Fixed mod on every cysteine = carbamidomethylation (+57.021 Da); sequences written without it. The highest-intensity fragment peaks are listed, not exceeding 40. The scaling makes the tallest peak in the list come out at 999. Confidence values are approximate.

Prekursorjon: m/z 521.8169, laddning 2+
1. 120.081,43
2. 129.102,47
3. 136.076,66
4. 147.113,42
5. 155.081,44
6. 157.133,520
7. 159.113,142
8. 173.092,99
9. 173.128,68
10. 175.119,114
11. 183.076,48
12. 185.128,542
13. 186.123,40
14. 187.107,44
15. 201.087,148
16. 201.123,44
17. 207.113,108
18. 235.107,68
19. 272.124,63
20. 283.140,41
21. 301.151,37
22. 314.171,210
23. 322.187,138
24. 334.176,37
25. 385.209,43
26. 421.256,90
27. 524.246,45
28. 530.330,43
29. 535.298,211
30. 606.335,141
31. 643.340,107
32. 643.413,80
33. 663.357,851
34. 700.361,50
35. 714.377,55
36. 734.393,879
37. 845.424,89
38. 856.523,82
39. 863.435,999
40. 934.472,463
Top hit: SVNVIVQGVK
How sure: 90%
PTMs: none
Calculated monoisotopic mass: 1041.6182 Da
Precursor mass error: +1.0 ppm
Intensity explained: 8%
Bonds covered: 5 of 9
Peak labels:
- a2, 159.113
- y8, 856.523
- y6, 643.413
- y1-H2O, 129.102
- b2, 187.107
- y5, 530.330
- y1, 147.113
- b3-H2O, 283.140
- b3, 301.151

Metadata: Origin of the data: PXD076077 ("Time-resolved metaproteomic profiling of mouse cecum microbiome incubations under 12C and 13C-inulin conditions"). Cecal microbial cells incubated anaerobically at 37 °C in 10-fold diluted Gifu medium with 4 g/l inulin or U-13C-inulin; proteins trypsin-digested; label-free DDA LC-MS/MS on Orbitrap Fusion. Enzyme used for proteolysis: trypsin. Instrument = Orbitrap Fusion; fragmentation = HCD.